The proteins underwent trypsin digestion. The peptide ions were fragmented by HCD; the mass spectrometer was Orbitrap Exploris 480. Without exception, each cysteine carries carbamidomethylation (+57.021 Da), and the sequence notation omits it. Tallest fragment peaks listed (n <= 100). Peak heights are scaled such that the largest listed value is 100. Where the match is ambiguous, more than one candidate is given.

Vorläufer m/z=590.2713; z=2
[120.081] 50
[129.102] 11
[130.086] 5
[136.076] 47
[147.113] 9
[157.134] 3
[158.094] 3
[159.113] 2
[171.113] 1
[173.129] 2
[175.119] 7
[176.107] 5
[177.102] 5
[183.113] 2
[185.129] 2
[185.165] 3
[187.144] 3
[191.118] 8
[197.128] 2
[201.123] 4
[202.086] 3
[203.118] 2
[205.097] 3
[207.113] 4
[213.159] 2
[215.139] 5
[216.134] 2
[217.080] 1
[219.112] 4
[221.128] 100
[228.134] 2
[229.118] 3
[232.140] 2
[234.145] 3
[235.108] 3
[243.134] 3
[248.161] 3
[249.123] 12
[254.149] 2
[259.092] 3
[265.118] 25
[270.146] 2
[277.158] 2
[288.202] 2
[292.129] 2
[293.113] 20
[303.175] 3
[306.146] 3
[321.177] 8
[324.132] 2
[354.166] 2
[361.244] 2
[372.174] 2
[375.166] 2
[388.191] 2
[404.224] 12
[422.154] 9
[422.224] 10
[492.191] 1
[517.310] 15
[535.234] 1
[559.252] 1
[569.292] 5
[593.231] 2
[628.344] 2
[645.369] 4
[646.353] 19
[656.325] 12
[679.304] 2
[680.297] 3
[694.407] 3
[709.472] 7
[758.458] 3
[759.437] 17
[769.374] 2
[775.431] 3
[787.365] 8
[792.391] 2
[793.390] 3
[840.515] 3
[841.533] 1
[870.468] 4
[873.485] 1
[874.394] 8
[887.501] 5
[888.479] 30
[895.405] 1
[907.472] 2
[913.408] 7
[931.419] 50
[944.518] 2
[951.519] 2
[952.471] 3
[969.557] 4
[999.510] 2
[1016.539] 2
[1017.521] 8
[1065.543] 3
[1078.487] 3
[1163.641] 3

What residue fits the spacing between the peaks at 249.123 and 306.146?
gap=57.023; residue=glycine (G); residue mass=57.021

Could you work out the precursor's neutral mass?
Computed: 1178.528 Da. Method: (m/z − 1.00728) × 2.

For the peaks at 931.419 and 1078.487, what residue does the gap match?
Subtraction gives 147.068, which matches the residue mass of phenylalanine (F) (147.068).

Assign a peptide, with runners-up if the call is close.
TFGSMSFTSSK, 0.99

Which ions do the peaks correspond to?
{"120.08": "F immonium", "129.10": "y1-H2O", "130.09": "y1-NH3", "147.11": "y1", "177.10": "internal FG-CO", "205.10": "internal FG", "207.11": "internal SF-CO", "216.13": "y2-H2O", "221.13": "a2", "234.15": "y2", "235.11": "internal SF", "249.12": "b2", "292.13": "internal FGS", "306.15": "b3", "321.18": "y3", "375.17": "b4-H2O", "422.22": "y4", "569.29": "y5", "656.33": "y6", "787.37": "y7", "874.39": "y8", "913.41": "y9-H2O", "931.42": "y9", "1078.49": "y10"}
Probably co-isolated: YEELQITAGR (2+), giving y1 175.12, y2 232.14, b2 293.11, y3 303.18, y4 404.22, b3 422.15, y5 517.31, y6 645.37, y9 1016.54